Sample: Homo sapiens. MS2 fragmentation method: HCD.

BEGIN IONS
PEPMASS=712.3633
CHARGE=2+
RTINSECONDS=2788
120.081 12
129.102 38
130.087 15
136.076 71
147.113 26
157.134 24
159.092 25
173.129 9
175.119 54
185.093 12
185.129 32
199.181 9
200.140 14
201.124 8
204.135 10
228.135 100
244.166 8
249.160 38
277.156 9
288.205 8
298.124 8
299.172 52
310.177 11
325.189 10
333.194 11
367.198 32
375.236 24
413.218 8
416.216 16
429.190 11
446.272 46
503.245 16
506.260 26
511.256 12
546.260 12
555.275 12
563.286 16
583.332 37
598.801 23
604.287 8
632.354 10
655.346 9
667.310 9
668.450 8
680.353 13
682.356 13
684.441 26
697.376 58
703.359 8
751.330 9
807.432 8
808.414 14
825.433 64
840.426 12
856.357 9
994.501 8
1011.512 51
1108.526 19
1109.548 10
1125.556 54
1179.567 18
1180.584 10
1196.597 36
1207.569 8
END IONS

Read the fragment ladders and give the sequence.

Given a precursor m/z of 712.3633 and a charge of 2+, the neutral mass equals 1422.712 Da.

From the C-terminus, the y series, with water plus one proton (19.018) as its origin:
y1 175.119: +156.101 = R
y2 288.205: +113.086 = L/I
y3 375.236: +87.031 = S
y4 446.272: +71.036 = A
y5 583.332: +137.060 = H
y6 697.376: +114.044 = N
y7 825.433: +128.057 = Q
y8 1011.512: +186.079 = W
y9 1125.556: +114.044 = N
y10 1196.597: +71.041 = A
How far from the last y ion to MH+? 227.12 = possibly A + R, or L/I + N, or Q + V

b ladder as read from the N-terminus, with a proton (1.007) as the base:
b2 228.135: +227.128 = possibly A + R, or L/I + N, or Q + V
b3 299.172: +71.037 = A
b4 413.218: +114.046 = N

Reading, N- to C-terminus: [227.128]ANWQNHASLR (unresolved stretches are given as masses). Leu and Ile weigh the same, so both are written L.

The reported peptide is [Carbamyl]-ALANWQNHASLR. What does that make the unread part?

- [Carbamyl]-AL: calculated 227.127, observed 227.128
Total: 1422.712 Da calculated, 1422.712 Da from the precursor.

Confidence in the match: 0.99
Labelled peaks: int. LA-CO at 157.134 | imm. W at 159.092 | int. SL-CO at 173.129 | y1 at 175.119 | int. LA at 185.129 | a2 at 200.140 | int. SL at 201.124 | b2 at 228.135 | y2 at 288.205 | b3 at 299.172 | y3 at 375.236 | b4 at 413.218 | int. NWQ at 429.190 | y4 at 446.272 | y8++ at 506.260 | y9++ at 563.286 | y5 at 583.332 | y10++ at 598.801 | y11++ at 655.346 | y6-NH3 at 680.353 | y6 at 697.376 | prec-H2O++ at 703.359 | y7-NH3 at 808.414 | y7 at 825.433 | y8 at 1011.512 | y9-NH3 at 1108.526 | y9 at 1125.556 | y10-NH3 at 1179.567 | y10 at 1196.597